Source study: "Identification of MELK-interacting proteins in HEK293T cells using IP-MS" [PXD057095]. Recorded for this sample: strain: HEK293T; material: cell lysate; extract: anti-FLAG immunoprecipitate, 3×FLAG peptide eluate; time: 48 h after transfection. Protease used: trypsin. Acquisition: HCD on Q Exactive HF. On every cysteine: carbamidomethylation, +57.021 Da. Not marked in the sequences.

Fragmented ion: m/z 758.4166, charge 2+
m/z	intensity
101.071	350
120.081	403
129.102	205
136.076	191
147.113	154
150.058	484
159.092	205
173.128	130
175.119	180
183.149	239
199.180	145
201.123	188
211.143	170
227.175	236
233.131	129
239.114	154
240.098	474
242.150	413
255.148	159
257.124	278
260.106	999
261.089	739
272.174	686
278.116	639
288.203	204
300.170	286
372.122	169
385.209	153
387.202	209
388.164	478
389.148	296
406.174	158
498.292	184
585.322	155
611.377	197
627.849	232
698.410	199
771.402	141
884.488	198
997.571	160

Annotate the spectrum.
150.058 = y1, 278.116 = y2, 406.174 = y3, 300.170 = b2, 387.202 = b3, 771.402 = b7, 884.488 = b8, 997.571 = b9, 260.106 = y2-H2O, 261.089 = y2-NH3, 388.164 = y3-H2O, 389.148 = y3-NH3, 272.174 = a2, 385.209 = int. LSPS, 498.292 = int. PSSIL, 611.377 = int. PSSILL, 101.071 = imm. Q, 159.092 = imm. W

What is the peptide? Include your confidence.
- WLSPSSILLLQQM - very high

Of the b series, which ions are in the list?
b2, b3, b7, b8 and b9.